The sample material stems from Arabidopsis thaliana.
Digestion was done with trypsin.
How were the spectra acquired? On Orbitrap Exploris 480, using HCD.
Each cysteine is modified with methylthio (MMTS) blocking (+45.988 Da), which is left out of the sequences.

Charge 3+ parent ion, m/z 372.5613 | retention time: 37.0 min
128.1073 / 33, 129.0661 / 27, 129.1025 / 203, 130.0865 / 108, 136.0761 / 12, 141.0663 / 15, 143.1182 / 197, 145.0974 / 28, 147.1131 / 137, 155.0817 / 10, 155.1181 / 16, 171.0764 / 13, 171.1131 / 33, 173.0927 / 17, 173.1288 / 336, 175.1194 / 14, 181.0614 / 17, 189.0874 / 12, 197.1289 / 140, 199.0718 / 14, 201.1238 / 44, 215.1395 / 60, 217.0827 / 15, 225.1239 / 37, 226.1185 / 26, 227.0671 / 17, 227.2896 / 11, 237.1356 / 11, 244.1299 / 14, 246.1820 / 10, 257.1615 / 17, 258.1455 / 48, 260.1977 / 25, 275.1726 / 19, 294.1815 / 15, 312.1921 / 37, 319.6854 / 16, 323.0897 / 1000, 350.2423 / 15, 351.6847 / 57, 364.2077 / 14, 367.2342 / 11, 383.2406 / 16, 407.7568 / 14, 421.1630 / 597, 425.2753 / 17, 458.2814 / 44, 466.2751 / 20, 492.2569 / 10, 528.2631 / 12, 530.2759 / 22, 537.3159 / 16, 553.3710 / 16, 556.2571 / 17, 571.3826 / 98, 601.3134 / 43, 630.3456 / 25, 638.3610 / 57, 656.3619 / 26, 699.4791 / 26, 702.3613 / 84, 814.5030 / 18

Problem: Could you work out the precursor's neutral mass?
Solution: Take the m/z, subtract 1.00728, multiply what remains by 3, and you get 1114.662 Da.

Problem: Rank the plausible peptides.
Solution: {"TVTDKPTLIK": "confident, 99%"}

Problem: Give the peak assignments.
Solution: 129.1025 [y(1)-H2O], 130.0865 [y(1)-NH3], 147.1131 [y(1)], 173.1288 [a(2)], 201.1238 [b(2)], 260.1977 [y(2)], 294.1815 [int(PTL-H2O)], 312.1921 [int(PTL)], 350.2423 [y(6)^2+], 407.7568 [y(7)^2+], 425.2753 [int(PTLI)], 458.2814 [y(8)^2+], 528.2631 [b(5)-NH3], 553.3710 [y(5)-H2O], 571.3826 [y(5)], 699.4791 [y(6)], 814.5030 [y(7)]

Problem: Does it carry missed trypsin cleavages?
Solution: Missed cleavages: none.

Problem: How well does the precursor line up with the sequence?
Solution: We calculate m/z 372.5605, so the error is +2.1 ppm.

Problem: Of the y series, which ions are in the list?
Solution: y1, y2, y5, y6, y7 and y8.